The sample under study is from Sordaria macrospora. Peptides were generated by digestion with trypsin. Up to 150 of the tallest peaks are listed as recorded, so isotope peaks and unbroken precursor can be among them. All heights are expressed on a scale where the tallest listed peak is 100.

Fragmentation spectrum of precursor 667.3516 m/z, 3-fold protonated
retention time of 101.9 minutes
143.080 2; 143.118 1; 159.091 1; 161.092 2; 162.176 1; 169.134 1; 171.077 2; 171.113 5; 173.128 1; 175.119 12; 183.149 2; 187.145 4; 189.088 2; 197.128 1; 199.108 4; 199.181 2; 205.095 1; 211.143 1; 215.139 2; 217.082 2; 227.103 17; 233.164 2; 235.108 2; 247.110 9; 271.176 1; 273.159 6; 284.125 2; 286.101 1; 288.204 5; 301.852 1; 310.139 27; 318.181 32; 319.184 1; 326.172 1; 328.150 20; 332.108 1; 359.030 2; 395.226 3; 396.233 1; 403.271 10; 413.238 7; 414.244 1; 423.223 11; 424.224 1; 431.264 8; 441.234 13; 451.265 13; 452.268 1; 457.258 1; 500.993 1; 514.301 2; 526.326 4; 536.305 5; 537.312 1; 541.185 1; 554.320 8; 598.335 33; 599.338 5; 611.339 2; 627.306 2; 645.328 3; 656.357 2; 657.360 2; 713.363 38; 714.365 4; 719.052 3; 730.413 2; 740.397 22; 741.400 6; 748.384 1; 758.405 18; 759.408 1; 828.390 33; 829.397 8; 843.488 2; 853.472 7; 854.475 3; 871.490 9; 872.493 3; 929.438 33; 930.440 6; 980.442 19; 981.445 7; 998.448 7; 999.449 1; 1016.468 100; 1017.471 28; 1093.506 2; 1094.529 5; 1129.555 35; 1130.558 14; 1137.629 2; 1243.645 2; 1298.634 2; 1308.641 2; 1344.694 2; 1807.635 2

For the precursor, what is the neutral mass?
1999.033 Da = 3 × (m/z − 1.00728).

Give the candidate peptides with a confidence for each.
LGFLPETIISTDDFYLR
Confidence: very strong, 99%

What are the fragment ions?
175.119 y1
288.204 y2
451.265 y3
598.335 y4
713.363 y5
828.390 y6
929.438 y7
1016.468 y8
1129.555 y9
171.113 b2
318.181 b3
431.264 b4
758.405 b7
871.490 b8
271.176 y2-NH3
998.448 y8-H2O
740.397 b7-H2O
143.118 a2
403.271 a4
730.413 a7
161.092 int. ST-CO
171.077 int. ST-H2O
183.149 int. LP-CO
187.145 int. TI-CO
189.088 int. ST
197.128 int. TI-H2O
199.108 int. PE-CO
205.095 int. GF
211.143 int. LP
215.139 int. TI
217.082 int. TD
227.103 int. PE
310.139 int. PET-H2O
328.150 int. PET
332.108 int. TDD
424.224 int. FYL
441.234 int. LPET
554.320 int. PETII
319.184 b3 13C
452.268 y3 13C
599.338 y4 13C
714.365 y5 13C
741.400 b7-H2O 13C
759.408 b7 13C
829.397 y6 13C
872.493 b8 13C
930.440 y7 13C
999.449 y8-H2O 13C
1017.471 y8 13C
1130.558 y9 13C